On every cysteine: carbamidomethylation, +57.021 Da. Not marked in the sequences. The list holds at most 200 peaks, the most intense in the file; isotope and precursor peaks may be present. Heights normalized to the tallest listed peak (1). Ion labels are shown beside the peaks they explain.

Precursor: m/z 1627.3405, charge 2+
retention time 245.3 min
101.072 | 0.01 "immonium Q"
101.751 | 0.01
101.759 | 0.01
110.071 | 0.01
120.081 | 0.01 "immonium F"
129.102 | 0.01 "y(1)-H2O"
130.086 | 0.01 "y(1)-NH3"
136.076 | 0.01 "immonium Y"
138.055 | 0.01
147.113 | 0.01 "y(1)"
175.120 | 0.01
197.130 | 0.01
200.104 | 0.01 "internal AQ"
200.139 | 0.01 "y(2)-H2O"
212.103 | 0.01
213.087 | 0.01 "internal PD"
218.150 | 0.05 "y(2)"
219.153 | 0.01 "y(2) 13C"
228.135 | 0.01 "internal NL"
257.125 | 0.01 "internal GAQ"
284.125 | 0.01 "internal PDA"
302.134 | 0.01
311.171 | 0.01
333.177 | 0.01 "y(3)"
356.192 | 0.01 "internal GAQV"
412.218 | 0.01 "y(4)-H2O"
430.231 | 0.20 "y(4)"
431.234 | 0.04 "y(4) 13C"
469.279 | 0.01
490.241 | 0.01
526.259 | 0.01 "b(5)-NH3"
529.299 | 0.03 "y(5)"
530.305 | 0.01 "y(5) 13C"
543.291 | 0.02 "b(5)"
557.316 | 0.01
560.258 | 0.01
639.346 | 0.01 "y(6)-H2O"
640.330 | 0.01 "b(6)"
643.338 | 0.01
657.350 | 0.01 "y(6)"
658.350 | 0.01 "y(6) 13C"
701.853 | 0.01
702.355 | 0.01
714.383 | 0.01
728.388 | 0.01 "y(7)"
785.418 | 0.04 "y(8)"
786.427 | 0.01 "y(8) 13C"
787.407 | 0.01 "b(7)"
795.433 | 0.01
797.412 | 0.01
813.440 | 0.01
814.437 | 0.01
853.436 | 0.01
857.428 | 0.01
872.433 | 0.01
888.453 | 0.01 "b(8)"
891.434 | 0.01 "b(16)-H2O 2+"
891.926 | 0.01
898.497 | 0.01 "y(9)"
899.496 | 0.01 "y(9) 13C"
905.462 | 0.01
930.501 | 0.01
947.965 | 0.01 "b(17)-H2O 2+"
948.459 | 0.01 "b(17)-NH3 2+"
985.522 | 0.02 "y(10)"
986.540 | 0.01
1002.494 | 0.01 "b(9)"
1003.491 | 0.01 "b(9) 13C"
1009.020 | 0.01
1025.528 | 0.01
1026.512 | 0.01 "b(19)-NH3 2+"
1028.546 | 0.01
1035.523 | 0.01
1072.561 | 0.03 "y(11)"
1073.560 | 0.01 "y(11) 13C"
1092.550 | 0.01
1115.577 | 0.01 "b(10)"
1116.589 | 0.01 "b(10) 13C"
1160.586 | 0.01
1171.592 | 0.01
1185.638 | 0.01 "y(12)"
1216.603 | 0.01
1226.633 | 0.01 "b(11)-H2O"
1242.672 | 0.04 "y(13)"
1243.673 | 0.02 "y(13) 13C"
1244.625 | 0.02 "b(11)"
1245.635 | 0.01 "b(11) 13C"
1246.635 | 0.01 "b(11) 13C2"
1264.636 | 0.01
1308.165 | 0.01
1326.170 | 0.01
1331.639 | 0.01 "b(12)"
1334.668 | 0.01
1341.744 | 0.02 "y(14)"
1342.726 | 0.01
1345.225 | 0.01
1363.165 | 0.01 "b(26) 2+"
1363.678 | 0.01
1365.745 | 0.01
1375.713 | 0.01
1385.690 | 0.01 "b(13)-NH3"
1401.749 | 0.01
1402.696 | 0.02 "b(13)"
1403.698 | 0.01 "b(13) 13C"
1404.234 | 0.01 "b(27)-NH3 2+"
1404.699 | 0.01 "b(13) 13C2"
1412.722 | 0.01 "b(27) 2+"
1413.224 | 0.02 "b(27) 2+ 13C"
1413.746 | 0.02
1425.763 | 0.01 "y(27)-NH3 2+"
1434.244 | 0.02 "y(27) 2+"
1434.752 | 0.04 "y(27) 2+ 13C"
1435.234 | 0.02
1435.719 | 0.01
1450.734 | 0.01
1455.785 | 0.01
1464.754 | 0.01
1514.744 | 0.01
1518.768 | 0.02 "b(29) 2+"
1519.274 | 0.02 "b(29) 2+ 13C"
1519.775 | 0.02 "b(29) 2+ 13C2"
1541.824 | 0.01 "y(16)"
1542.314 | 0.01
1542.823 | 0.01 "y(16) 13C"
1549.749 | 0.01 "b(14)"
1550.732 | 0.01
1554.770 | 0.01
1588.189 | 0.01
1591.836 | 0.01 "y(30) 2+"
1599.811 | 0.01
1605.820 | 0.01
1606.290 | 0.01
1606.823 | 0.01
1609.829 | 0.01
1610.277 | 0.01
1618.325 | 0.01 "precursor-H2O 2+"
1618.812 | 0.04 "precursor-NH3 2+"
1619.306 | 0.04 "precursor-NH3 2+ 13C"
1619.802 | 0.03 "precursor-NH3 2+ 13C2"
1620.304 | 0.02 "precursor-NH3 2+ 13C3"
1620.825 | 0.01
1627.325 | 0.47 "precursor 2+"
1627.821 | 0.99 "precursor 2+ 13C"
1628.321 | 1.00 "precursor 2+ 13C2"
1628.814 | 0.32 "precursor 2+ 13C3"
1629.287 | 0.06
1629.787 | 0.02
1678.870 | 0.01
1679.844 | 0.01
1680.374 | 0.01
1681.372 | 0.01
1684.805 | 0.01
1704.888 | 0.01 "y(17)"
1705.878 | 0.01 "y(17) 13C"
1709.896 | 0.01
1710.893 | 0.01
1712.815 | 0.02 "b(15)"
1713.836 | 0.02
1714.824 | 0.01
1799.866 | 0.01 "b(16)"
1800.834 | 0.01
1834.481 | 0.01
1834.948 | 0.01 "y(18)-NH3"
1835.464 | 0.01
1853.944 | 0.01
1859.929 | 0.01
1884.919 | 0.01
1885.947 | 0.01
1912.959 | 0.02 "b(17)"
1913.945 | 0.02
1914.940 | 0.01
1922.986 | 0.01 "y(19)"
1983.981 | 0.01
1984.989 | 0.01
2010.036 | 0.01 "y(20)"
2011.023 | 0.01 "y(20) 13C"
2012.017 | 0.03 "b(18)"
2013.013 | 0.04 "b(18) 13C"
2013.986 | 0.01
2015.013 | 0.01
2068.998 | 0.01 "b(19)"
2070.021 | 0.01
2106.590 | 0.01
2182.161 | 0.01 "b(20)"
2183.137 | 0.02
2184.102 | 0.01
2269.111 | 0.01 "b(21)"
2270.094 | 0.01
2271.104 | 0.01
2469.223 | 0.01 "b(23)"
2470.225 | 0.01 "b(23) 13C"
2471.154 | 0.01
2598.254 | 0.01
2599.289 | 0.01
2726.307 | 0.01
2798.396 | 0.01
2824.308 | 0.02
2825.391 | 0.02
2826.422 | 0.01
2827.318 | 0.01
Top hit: ASLDRPFTNLESAFYSIVGLSSLGAQVPDAK 0.99
Modifications: none; Formula: C146H229N37O47; Error: -0.1 ppm; Share of listed intensity explained: 86%; Backbone bonds with an ion: 28 of 30; Source protein: Dolichyl-diphosphooligosaccharide--protein glycosyltransferase subunit 2 (RPN2, P04844); Residues: 39-69; Observed mass: 3252.666 Da; Stretches of unproven order: S2-D4

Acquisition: Source species: Homo sapiens. The sample: material: cells; extract: HLA class I bound peptides (immunoprecipitation); fraction: SCX fraction 3. MS2 fragmentation method: HCD.